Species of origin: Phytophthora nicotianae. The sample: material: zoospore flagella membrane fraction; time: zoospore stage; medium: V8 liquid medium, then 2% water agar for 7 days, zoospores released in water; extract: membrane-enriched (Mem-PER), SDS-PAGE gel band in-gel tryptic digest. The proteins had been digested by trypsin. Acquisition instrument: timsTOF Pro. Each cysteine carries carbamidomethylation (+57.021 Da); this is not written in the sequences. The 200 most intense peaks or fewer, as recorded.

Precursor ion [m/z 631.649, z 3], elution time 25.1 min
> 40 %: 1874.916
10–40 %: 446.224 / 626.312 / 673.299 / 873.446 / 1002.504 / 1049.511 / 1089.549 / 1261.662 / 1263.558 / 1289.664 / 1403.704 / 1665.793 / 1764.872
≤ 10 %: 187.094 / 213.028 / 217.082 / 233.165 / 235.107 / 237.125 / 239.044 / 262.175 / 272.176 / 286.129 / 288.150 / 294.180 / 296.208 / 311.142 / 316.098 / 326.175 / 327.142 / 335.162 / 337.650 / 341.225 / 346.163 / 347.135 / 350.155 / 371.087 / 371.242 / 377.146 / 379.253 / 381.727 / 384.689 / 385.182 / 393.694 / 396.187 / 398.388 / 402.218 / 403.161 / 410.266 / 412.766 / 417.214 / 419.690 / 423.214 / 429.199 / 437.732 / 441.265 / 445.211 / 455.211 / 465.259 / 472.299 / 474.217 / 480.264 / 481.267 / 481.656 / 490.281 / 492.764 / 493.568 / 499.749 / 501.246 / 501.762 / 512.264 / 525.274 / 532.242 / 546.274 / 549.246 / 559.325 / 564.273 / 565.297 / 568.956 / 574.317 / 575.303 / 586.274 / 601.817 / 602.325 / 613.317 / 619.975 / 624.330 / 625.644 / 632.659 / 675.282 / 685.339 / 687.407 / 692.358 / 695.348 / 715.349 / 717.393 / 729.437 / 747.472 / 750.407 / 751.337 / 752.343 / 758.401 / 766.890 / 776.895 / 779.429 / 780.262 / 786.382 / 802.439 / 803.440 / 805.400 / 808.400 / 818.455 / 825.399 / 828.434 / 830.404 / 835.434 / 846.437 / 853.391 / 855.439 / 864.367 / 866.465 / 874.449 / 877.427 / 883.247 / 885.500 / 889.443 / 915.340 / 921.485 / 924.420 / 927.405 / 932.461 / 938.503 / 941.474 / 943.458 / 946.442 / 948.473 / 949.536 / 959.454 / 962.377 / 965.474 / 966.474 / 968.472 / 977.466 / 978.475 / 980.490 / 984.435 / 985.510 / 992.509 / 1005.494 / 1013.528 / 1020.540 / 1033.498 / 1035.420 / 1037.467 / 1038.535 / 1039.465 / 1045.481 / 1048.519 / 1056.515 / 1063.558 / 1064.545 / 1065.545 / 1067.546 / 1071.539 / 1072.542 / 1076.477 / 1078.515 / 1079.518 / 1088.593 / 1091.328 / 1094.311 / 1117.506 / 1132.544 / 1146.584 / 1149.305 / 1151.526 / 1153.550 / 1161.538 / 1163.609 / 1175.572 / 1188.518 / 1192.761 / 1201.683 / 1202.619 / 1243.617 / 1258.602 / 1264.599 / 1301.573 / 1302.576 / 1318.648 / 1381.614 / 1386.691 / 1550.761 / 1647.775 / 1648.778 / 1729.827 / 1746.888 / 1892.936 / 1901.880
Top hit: QVDFNSLSEADIKPSDK, confident, 99%
Chemical formula: C81H129N21O31
Calculated mass: 1891.9163 Da
Backbone bonds with an ion: 12 of 16
Residues the ladder does not order: E9-A10, P14-K17
Marked peaks: 377.146 -> int(DFN), 429.199 -> y4-NH3, 446.224 -> y4, 501.762 -> y9 2+, 574.317 -> y5, 586.274 -> b5-H2O, 601.817 -> y11 2+, 625.644 -> p-H2O 3+, 673.299 -> b6-H2O, 687.407 -> y6, 715.349 -> b13-H2O 2+, 766.890 -> y14-H2O 2+, 786.382 -> b7-H2O, 802.439 -> y7, 1002.504 -> y9, 1071.539 -> y10-H2O, 1072.542 -> y10-H2O isotope, 1089.549 -> y10, 1188.518 -> b11-H2O, 1202.619 -> y11, 1289.664 -> y12, 1302.576 -> b12-NH3, 1386.691 -> y13-NH3, 1403.704 -> y13, 1550.761 -> y14, 1647.775 -> y15-H2O, 1648.778 -> y15-NH3, 1665.793 -> y15, 1729.827 -> b16-NH3, 1746.888 -> y16-H2O, 1764.872 -> y16, 1892.936 -> p